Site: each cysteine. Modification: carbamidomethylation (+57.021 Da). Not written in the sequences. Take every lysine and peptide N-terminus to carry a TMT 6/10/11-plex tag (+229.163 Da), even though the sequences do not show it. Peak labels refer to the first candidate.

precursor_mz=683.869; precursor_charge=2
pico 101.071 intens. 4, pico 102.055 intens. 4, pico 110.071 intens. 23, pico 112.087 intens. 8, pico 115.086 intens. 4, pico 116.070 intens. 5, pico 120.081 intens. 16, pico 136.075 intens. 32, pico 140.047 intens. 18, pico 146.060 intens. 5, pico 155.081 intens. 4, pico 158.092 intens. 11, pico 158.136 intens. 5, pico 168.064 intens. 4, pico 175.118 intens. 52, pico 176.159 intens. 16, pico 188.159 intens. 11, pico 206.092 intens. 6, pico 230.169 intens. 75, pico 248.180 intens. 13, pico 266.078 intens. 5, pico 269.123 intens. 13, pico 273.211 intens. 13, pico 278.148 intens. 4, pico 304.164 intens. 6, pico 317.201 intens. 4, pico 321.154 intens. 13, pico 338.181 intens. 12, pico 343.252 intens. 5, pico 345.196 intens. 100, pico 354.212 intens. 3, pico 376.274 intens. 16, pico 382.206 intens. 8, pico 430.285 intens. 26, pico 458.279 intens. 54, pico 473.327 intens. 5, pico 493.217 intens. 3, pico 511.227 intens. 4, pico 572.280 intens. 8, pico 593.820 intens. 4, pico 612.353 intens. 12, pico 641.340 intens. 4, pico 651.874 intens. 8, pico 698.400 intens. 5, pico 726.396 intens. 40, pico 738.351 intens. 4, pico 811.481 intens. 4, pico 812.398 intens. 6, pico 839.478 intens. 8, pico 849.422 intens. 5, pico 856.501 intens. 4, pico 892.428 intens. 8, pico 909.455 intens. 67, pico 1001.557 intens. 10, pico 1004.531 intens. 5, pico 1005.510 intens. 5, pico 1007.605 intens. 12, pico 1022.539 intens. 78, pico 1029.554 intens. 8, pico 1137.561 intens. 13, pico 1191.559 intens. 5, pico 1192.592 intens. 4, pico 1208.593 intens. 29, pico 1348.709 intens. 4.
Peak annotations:
y1 +R	175.118
y2 +Y	338.181
y4 +LW[Trp->Kynurenin]	641.340
y6 +GN	812.398
y7 +P	909.455
y8 +L	1022.539
b1 +D	345.196
b2 +L	458.279
b4 +PG	612.353
b5 +N	726.396
b6 +L	839.478
b7 +W[Trp->Kynurenin]	1029.554
y1-NH3	158.092
y2-NH3	321.154
y3-NH3	511.227
y5-NH3	738.351
y7-NH3	892.428
y8-NH3	1005.510
a1	317.201
a2	430.285
a5	698.400
a6	811.481
a7	1001.557
PG internal	155.081
PGN internal	269.123
LW[Trp->Kynurenin] internal	304.164
LPGN internal	382.206
PGNLW[Trp->Kynurenin] internal	572.280
immonium R-NH3	112.087
immonium Y	136.075
intact tag	230.169
Ranking:
  DLPGNLW[Trp->Kynurenin]YR (prob. 0.90)
Elemental formula: C60[13C]4H96N15[15N]O17; Monoisotopic mass: 1365.7244 Da; Share of listed intensity explained: 71%; Observed mass: 1365.723 Da; Stretches of unproven order: none

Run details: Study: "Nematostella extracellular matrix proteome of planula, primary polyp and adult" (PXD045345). Origin (species): Nematostella vectensis. Experimental condition: material: decellularized mesoglea (extracellular matrix). Protease for the digest: trypsin. Spectrometer: Q Exactive.